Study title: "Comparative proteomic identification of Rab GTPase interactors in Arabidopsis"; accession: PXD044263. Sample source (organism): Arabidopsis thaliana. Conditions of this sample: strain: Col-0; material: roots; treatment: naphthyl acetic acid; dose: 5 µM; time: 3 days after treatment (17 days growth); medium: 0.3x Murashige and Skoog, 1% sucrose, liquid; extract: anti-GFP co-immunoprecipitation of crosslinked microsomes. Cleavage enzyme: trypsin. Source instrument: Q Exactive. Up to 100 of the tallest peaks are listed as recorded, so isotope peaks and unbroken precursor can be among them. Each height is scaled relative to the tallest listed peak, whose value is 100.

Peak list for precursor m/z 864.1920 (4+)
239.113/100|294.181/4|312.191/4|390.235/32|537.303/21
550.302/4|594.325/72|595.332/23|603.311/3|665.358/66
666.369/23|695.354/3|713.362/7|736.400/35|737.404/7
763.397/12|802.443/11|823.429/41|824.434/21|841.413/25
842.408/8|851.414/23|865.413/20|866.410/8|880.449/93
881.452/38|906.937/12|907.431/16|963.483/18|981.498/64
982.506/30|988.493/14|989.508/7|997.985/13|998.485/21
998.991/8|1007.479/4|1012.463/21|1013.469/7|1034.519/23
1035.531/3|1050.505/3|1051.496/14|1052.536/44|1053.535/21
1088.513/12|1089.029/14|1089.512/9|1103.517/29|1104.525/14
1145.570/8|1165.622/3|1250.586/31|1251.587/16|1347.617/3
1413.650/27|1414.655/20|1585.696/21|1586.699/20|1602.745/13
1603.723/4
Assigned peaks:
390.235	y4
537.303	y5 +F
594.325	y6 +G
665.358	y7 +A
736.400	y8 +A
823.429	y9 +S
880.449	y10 +G
981.498	y11 +T
1052.536	y12 +A
1165.622	y13 +L
239.113	b2 +TH
550.302	b5 +PLT
713.362	b6 +Y
841.413	b7 +Q
988.493	b8 +F
1103.517	b9 +D
1250.586	b10 +F
1413.650	b11 +Y
1585.696	b13 +GD
906.937	b15++ +KV
963.483	b16++ +I
1088.513	b18++ +SY
1034.519	y12-H2O
695.354	b6-H2O
997.985	b17-H2O++
998.485	b17-NH3++
294.181	internal PLT-H2O
312.191	internal PLT
603.311	internal PLTYQ
595.332	y6 isotope
737.404	y8 isotope
824.434	y9 isotope
881.452	y10 isotope
907.431	b15++ isotope
982.506	y11 isotope
998.991	b17-NH3++ isotope
1035.531	y12-H2O isotope
1053.535	y12 isotope
1104.525	b9 isotope
1251.587	b10 isotope
1414.655	b11 isotope
1586.699	b13 isotope
Candidate: THPLTYQFDFYGDKVISYLLATGSAAGFGVSK 99%
Modified residues: none
Precursor neutral mass: 3452.739 Da